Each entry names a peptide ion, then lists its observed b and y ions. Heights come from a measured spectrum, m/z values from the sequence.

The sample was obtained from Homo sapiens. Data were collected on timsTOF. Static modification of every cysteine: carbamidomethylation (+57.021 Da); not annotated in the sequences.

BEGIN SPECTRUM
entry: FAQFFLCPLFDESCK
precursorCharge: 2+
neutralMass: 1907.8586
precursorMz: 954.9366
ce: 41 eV
347.171: 72 b3
394.175: 40 y3
494.240: 41 b4
638.245: 33 y5
641.308: 77 b5
754.392: 52 b6
785.313: 30 y6
898.398: 61 y7
914.423: 41 b7
995.450: 25 y8
1124.560: 36 b9
1155.481: 100 y9
1268.565: 22 y10
1271.628: 27 b10
1415.633: 17 y11
1562.702: 30 y12
END SPECTRUM

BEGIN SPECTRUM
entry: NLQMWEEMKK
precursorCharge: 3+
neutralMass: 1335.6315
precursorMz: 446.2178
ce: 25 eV
228.134: 70 b2
275.208: 83 y2
406.248: 49 y3
491.230: 42 y7 2+
535.291: 100 y4
664.333: 41 y5
850.413: 37 y6
END SPECTRUM

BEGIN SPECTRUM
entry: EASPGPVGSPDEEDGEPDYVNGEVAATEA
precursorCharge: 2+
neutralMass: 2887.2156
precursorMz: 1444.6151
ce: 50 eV
391.182: 28 y4
442.193: 70 b5
462.219: 39 y5
561.288: 41 y6
638.314: 33 b7
690.330: 36 y7
695.336: 20 b8
747.352: 40 y8
782.368: 39 b9
861.395: 58 y9
1252.533: 100 b13
1335.606: 28 y13
1553.624: 39 b16
END SPECTRUM

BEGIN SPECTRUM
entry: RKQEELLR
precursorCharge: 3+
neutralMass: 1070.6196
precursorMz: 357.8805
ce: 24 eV
201.147: 62 y3 2+
285.203: 100 b2
288.203: 87 y2
336.177: 87 b5 2+
401.287: 92 y3
413.262: 53 b3
530.330: 59 y4
542.305: 66 b4
659.372: 48 y5
671.347: 39 b5
784.431: 63 b6
787.431: 40 y6
915.526: 80 y7
END SPECTRUM

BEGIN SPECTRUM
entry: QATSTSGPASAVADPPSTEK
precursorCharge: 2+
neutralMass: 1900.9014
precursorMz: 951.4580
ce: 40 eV
377.203: 68 y3
658.341: 86 y6
773.368: 26 y7
844.405: 52 y8
943.473: 100 y9
1101.542: 27 y11
1129.548: 21 b13
1244.575: 52 b14
1413.686: 41 y15
END SPECTRUM